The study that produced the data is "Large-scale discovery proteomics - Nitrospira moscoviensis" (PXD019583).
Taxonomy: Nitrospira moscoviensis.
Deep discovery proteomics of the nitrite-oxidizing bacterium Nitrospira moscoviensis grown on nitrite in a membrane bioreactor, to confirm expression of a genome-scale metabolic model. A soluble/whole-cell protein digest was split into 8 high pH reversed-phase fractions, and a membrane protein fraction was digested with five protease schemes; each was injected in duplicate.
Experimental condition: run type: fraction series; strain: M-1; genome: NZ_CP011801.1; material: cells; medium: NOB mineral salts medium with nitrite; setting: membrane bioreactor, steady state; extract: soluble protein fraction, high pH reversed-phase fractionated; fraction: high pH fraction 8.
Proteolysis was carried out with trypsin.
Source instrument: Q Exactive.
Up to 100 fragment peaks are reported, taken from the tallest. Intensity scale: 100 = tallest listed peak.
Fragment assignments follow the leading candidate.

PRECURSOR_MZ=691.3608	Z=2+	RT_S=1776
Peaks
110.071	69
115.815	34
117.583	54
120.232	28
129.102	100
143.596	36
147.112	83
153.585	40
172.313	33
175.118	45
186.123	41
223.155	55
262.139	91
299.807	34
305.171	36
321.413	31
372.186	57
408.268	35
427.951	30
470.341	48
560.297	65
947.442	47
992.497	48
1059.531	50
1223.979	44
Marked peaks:
147.112 y1
262.139 y2
560.297 y5
186.123 b2
129.102 y1-18
372.186 y3-18
305.171 b3-18
110.071 Imm-H
Rank 1: KGHIEWAGLQDK
Estimated confidence: 90%
Could also be: none found
Chemical formula: C62H96N18O18 | Bond coverage: 4 of 11 | Source protein: Membrane protein insertase YidC (oxaA, A0A0K2G780) | Location: 257-268 | Taxon: Nitrospira moscoviensis